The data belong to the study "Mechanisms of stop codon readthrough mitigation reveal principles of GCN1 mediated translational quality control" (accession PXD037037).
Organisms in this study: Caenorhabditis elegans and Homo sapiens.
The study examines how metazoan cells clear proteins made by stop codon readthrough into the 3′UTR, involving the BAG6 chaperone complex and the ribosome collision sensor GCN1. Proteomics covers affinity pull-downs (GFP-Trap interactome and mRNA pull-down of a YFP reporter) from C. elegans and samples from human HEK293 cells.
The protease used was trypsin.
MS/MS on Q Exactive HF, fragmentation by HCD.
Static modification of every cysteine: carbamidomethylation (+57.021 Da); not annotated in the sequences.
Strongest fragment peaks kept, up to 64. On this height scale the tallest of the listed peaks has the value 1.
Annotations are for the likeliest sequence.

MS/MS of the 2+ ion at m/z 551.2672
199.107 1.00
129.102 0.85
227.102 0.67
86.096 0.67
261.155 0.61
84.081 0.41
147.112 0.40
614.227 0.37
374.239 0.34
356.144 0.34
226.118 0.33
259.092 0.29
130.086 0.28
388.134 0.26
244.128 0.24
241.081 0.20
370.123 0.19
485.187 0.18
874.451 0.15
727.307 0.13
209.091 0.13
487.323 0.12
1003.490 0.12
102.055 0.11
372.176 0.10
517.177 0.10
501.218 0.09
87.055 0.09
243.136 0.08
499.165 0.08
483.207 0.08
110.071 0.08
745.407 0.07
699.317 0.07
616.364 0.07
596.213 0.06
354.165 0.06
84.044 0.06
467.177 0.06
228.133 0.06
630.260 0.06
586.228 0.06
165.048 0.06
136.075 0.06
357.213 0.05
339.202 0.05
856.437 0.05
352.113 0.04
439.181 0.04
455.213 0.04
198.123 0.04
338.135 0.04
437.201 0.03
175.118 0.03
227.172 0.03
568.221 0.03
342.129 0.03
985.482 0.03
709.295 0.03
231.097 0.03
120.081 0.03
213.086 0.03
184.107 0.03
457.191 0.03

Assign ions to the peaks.
Imm-E-H2O 84.044
Imm-K-NH3 84.081
Imm-L/I 86.096
a1 102.055
y1-H2O 129.102
y1-NH3 130.086
y1 147.112
a2 199.107
b2-H2O 209.091
b2 227.102
internal EE-CO 231.097
internal EE-H2O 241.081
internal EE 259.092
b3-H2O 338.135
internal EEI-H2O 354.165
b3 356.144
y3-H2O 357.213
internal EEE-H2O 370.123
internal EEI 372.176
internal EEE 388.134
a4 457.191
b4-H2O 467.177
b4 485.187
internal EEEI 501.218
b5-H2O 596.213
b5 614.227
a6 699.317
b6-H2O 709.295
b6 727.307

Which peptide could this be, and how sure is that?
- EPEEEIVEK: high

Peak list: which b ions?
b2, b3, b4, b5 and b6.